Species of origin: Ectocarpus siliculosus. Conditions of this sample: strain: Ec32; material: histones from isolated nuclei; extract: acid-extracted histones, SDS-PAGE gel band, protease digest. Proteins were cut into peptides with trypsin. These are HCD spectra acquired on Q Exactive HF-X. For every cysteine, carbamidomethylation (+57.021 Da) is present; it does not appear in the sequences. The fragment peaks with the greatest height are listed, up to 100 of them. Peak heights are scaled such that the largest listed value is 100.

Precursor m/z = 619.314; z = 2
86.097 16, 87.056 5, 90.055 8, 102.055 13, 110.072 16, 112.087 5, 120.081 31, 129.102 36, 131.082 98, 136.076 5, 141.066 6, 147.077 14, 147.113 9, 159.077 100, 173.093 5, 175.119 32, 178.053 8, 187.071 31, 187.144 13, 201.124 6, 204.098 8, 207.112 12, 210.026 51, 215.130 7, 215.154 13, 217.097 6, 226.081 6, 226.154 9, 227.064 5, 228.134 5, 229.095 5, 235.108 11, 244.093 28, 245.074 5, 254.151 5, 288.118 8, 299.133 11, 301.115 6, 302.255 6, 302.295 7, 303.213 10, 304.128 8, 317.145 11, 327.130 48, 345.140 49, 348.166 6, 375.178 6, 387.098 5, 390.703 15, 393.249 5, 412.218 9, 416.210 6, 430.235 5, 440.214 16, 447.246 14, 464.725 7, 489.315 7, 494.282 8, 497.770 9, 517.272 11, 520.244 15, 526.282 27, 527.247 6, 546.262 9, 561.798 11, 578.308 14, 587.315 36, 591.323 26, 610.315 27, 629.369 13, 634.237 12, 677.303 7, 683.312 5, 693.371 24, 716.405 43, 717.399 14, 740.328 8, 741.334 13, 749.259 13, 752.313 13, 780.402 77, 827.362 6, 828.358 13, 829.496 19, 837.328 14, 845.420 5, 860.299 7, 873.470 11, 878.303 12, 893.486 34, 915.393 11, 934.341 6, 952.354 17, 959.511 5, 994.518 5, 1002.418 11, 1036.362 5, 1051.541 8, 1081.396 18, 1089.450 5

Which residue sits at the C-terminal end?
Arginine (R)

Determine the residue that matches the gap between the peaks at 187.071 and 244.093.
A gap of 57.022 fits glycine (G), residue mass 57.021.

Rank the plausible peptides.
1) DAGTISGM(+15.99)SVKR	99%

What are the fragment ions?
y1 175.119, y2 303.213, y4 489.315, y6 693.371, y7 780.402, y7(2+) 390.703, y8 893.486, y8(2+) 447.246, y9(2+) 497.770, y10(2+) 526.282, y11(2+) 561.798, b2 187.071, b3 244.093, b4 345.140, y6-CH4SO 629.369, y7-CH4SO 716.405, y10-CH4SO(2+) 494.282, y10-H2O(2+) 517.272, b3-H2O 226.081, b4-H2O 327.130, b5-H2O 440.214, b6-H2O 527.247, a2 159.077, a4 317.145, p-CH4SO(2+) 587.315, imm(L/I) 86.097, imm(R-NH3) 112.087
Another precursor seems to contribute: FSSSSGYGGGSSR (2+, m/z 618.27): b2 235.108, y6 520.244, y7 683.312, y8 740.328, y9 827.362